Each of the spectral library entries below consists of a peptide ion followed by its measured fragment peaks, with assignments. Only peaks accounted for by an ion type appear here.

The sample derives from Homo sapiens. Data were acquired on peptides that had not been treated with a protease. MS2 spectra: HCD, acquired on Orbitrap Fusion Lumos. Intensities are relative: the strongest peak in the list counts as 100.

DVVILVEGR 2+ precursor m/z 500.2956
175.119 6 y1
185.165 17 int(VI-28)
187.108 63 a2
199.181 3 int(IL-28)
201.123 11 int(VE-28)
211.108 3 int(VE-18)
213.159 12 int(VI)
215.103 59 b2
227.175 3 int(IL)
229.118 7 int(VE)
232.140 14 y2
314.171 46 b3
326.244 4 int(VIL)
342.203 3 int(LVE)
361.184 11 y3
427.255 10 b4
460.251 42 y4
573.336 96 y5
686.420 100 y6
785.488 55 y7
Estimated confidence: very strong, 99%

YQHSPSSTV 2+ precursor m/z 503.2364
110.071 24 immonium H
118.086 57 y1
136.076 64 immonium Y
201.123 20 y2-18
219.134 78 y2
288.155 10 y3-18
292.129 16 b2
341.651 16 b6-18^2+
350.656 16 b6^2+
385.167 14 b7-18^2+
409.182 17 int(HSPS)
429.188 49 b3
435.692 25 b8-18^2+
488.225 8 a4
498.210 8 b4-18
516.220 100 b4
682.292 22 b6-18
700.305 43 b6
714.347 7 y7
759.345 9 a7
769.326 65 b7-18
787.338 36 b7
824.387 7 y8-18
870.372 52 b8-18
888.383 41 b8
Estimated confidence: very strong, 99%

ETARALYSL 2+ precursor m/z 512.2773
132.102 52 y1
136.076 60 immonium Y
185.128 2 int(AL)
201.123 13 y2-18
203.103 5 a2
213.087 4 b2-18
219.134 87 y2
220.617 3 b4-18^2+
223.108 8 int(YS-28)
231.098 4 b2
233.092 3 int(YS-18)
251.103 19 int(YS)
256.135 3 b5-18^2+
312.678 3 b6-18^2+
321.682 2 b6^2+
364.187 9 y3-18
382.197 6 y3
394.209 2 b7-18^2+
437.725 4 b8-18^2+
440.225 8 b4-18
458.236 6 b4
501.278 2 a5
529.272 7 b5
614.362 16 a6
624.347 67 b6-18
642.357 59 b6
722.424 4 y6
775.444 2 y7-18
777.425 38 a7
787.410 59 b7-18
793.457 22 y7
805.421 100 b7
864.458 13 a8
874.443 46 b8-18
892.452 47 b8
Estimated confidence: very strong, 99%

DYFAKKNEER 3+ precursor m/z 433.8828
120.081 28 immonium F
136.076 32 immonium Y
175.119 20 y1
251.102 100 a2
279.098 9 b2
304.161 13 y2
402.223 27 y6^2+
437.740 27 y7^2+
502.767 10 y8-17^2+
511.274 77 y8^2+
547.247 26 y4
592.808 10 y9^2+
675.343 42 y5
803.435 14 y6
Estimated confidence: very strong, 99%

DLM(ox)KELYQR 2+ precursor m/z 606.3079
136.076 4 immonium Y
175.119 9 y1
201.123 29 a2
229.119 17 b2
261.127 2 int(LM(ox))
276.137 7 int(M(ox)K)
286.152 2 y2-17
303.178 8 y2
312.156 3 b3-64
376.154 13 b3
418.735 9 y6^2+
449.215 2 y3-17
460.253 18 y7-64^2+
466.242 15 y3
492.253 26 y7^2+
504.248 2 b4
516.795 13 y8-64^2+
548.794 11 y8^2+
549.297 13 y8^2+ 13C
569.295 4 b5-64
574.309 100 precursor-64^2+
579.326 29 y4
597.302 6 precursor-18^2+
597.799 8 precursor-17^2+
633.290 6 b5
690.361 3 y5-18
708.369 55 y5
836.464 54 y6
919.503 18 y7-64
983.508 10 y7
Estimated confidence: very strong, 99%